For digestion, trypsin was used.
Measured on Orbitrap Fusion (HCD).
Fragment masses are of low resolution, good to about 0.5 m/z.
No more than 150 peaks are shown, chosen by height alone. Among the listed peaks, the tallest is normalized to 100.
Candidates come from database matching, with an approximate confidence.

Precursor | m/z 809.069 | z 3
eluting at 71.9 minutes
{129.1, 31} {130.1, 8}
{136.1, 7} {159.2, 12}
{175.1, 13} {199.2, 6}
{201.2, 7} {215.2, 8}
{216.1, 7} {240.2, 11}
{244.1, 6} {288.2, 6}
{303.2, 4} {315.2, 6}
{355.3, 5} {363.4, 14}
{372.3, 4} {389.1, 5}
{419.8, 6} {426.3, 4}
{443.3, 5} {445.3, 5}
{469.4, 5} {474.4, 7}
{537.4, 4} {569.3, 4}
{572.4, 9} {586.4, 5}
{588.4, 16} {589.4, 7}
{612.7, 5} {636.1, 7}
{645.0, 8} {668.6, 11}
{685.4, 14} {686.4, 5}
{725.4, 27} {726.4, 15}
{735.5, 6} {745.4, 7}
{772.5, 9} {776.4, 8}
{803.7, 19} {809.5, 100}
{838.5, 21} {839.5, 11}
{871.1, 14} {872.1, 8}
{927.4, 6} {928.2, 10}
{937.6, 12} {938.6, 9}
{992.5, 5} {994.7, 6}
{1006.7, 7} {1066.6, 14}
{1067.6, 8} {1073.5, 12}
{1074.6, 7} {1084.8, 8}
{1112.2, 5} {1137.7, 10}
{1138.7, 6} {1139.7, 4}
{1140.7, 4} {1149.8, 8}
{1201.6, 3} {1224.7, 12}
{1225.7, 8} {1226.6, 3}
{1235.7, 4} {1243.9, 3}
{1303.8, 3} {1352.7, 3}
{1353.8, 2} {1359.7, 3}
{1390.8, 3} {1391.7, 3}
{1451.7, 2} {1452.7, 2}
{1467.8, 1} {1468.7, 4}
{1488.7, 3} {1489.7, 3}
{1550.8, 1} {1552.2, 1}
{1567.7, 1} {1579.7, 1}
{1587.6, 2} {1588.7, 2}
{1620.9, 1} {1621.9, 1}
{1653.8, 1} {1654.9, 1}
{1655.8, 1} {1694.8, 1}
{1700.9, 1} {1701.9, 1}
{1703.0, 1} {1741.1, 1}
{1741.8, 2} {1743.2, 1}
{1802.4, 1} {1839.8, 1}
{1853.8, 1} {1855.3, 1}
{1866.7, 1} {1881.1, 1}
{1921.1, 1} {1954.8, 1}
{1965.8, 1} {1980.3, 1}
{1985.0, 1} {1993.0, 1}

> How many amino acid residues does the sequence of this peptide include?
Length: 20 residues.

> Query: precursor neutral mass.
The m/z less the proton mass (1.00728), all multiplied by 3, is 2424.185 Da.

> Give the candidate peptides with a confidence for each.
KENAEISWDQSAEVLHNWIR
Assignment confidence: 99%
Also possible: -

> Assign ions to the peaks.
{"159.2": "imm W", "175.1": "y1", "240.2": "b2-H2O", "288.2": "y2", "355.3": "b3-NH3", "363.4": "y5 2+", "372.3": "b3", "419.8": "y6 2+", "426.3": "b4-NH3", "443.3": "b4", "469.4": "y7 2+", "474.4": "y3", "537.4": "b9 2+", "569.3": "y9 2+", "572.4": "b5", "588.4": "y4", "589.4": "y4 M+1", "636.1": "b11-H2O 2+", "645.0": "b11 2+", "685.4": "b6", "686.4": "b6 M+1", "725.4": "y5", "726.4": "y5 M+1", "772.5": "b7", "838.5": "y6", "839.5": "y6 M+1", "871.1": "y14 2+", "927.4": "y15 2+", "937.6": "y7", "938.6": "y7 M+1", "1066.6": "y8", "1067.6": "y8 M+1", "1073.5": "b9", "1074.6": "b9 M+1", "1084.8": "y18 2+", "1137.7": "y9", "1138.7": "y9 M+1", "1201.6": "b10", "1224.7": "y10", "1225.7": "y10 M+1", "1352.7": "y11", "1353.8": "y11 M+1", "1359.7": "b12", "1467.8": "y12", "1488.7": "b13", "1489.7": "b13 M+1", "1587.6": "b14", "1588.7": "b14 M+1", "1653.8": "y13", "1654.9": "y13 M+1", "1700.9": "b15", "1701.9": "b15 M+1", "1741.1": "y14"}

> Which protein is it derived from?
Mitochondrial 10-formyltetrahydrofolate dehydrogenase (ALDH1L2, Q3SY69), residues 228 to 247.

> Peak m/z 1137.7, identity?
Ion: y9. m/z: 1137.7. Corresponds to the last 9 residues (AEVLHNWIR), charge 1+.